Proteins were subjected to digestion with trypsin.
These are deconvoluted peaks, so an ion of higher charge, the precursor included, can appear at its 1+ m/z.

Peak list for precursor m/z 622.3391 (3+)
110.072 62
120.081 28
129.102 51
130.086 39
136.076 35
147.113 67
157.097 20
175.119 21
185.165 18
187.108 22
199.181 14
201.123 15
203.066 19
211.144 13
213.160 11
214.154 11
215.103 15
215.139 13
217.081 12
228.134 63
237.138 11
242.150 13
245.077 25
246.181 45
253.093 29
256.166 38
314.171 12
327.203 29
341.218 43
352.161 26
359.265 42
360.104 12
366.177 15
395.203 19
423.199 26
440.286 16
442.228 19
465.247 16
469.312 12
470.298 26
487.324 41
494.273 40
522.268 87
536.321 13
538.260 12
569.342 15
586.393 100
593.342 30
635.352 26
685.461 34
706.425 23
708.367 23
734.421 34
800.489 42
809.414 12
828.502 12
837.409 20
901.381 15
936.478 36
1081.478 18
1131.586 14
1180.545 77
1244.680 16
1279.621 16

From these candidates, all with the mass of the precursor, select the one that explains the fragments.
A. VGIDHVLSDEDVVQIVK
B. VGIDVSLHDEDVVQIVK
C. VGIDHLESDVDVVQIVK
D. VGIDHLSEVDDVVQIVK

A.

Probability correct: 0.99
Assigned peaks: imm H 110.072 | a2 129.102 | y1-NH3 130.086 | y1 147.113 | b2 157.097 | int(VL-CO) 185.165 | int(DV-CO) 187.108 | int(LS) 201.123 | int(SD) 203.066 | int(VL) 213.160 | int(QI-CO) 214.154 | int(DV) 215.103 | int(DE-CO) 217.081 | int(VQ) 228.134 | int(QI) 242.150 | int(DE) 245.077 | y2 246.181 | int(DH) 253.093 | int(DVV) 314.171 | int(VVQ) 327.203 | int(VQI) 341.218 | int(DHV) 352.161 | y3 359.265 | int(DED) 360.104 | int(IDH) 366.177 | int(GIDH) 423.199 | int(VVQI) 440.286 | int(DVVQ) 442.228 | int(IDHV) 465.247 | y4-H2O 469.312 | y4-NH3 470.298 | y4 487.324 | a5 494.273 | b5 522.268 | y5 586.393 | y6 685.461 | a7 706.425 | b7 734.421 | y7 800.489 | b9 936.478 | y10 1131.586 | b11 1180.545 | y11 1244.680 | b12 1279.621